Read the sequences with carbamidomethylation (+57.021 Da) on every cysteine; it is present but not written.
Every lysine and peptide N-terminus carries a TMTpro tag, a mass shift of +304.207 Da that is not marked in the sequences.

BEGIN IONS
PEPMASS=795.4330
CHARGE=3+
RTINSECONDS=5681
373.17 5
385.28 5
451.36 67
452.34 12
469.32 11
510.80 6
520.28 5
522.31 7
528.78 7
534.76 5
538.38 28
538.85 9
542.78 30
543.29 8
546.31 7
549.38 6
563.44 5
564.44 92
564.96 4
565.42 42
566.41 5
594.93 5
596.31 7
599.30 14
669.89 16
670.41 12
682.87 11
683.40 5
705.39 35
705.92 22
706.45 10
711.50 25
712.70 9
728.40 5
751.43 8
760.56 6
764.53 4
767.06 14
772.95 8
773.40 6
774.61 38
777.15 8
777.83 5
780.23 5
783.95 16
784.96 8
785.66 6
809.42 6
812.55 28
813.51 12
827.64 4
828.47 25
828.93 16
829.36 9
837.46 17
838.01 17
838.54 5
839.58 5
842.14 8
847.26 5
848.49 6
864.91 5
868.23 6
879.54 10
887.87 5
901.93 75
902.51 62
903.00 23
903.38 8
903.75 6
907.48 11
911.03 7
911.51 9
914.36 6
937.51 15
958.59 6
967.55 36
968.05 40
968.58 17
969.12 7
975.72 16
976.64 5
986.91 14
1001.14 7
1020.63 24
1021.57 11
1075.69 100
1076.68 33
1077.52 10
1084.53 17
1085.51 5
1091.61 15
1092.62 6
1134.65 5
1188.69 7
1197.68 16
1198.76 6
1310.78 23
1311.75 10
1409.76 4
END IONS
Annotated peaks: y1 = 451.36 | y2 = 564.44 | y3 = 711.50 | y4 = 812.55 | y5 = 975.72 | y10++ = 682.87 | b5 = 907.48 | b6 = 1020.63 | b8 = 1134.65 | b9++ = 596.31 | b10++ = 669.89 | b11 = 1409.76 | b11++ = 705.39 | b13++ = 837.46 | b14++ = 911.03 | b15++ = 967.55 | b13-H2O++ = 828.47 | b14-H2O++ = 901.93 | a5 = 879.54 | y1 13C = 452.34 | y3 13C = 712.70 | y4 13C = 813.51 | y5 13C = 976.64 | b6 13C = 1021.57
Peptide candidates:
#1 VNEM[+15.9949]IIGGGM[+15.9949]AYTFLK - secure
Mods: oxidation on M4 and oxidation on M10
Elemental formula: C95[13C]14H176N20[15N]4O30S2
Monoisotopic mass: 2383.2777 Da
Mass error: -0.2 ppm
Explained intensity: 37%
Backbone bonds with an ion: 10 of 15
Precursor neutral mass: 2383.277 Da
Order taken from the database: V1-I5

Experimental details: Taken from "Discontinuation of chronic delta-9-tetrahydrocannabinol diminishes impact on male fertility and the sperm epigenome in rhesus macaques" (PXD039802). Sample from Macaca mulatta. Experimental condition: run type: fraction series; material: seminal fluid; mixed conditions: pre-THC, moderate THC, heavy THC and post-discontinuation samples plus pooled reference. Proteolysis was carried out with trypsin. MS used: Orbitrap Fusion. MS2 resolution: low (0.5 m/z tolerance).